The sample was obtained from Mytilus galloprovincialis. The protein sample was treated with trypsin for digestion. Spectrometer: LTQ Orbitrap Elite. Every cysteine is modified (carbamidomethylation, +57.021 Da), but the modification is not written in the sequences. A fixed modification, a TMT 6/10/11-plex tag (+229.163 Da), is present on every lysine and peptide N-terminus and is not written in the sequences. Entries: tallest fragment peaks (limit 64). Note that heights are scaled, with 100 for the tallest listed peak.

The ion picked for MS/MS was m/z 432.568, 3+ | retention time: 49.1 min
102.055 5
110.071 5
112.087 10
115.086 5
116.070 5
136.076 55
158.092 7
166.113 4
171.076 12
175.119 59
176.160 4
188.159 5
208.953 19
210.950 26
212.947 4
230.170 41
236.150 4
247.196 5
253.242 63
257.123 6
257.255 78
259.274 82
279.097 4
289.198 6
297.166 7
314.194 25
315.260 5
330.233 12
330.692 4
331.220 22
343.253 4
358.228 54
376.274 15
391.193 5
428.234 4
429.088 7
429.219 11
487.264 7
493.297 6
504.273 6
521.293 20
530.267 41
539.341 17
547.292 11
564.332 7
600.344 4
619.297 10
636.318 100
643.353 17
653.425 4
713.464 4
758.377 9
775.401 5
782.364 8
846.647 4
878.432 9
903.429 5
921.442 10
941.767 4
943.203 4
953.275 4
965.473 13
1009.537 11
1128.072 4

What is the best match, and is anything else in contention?
QYDITDRR
ID confidence: 99%

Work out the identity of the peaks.
| m/z | ion |
|---|---|
| 112.087 | imm. R-NH3 |
| 136.076 | imm. Y |
| 158.092 | y1-NH3 |
| 166.113 | y2++ |
| 175.119 | y1 |
| 230.170 | tag ion |
| 279.097 | int(YD) |
| 314.194 | y2-NH3 |
| 330.233 | a1 |
| 330.692 | y5++ |
| 331.220 | y2 |
| 358.228 | b1 |
| 428.234 | y3-H2O |
| 429.219 | y3-NH3 |
| 493.297 | a2 |
| 521.293 | b2 |
| 530.267 | y4-NH3 |
| 547.292 | y4 |
| 619.297 | b3-NH3 |
| 636.318 | b3 |
| 643.353 | y5-NH3 |
| 758.377 | y6-NH3 |
| 775.401 | y6 |
| 921.442 | y7-NH3 |
| 965.473 | b6 |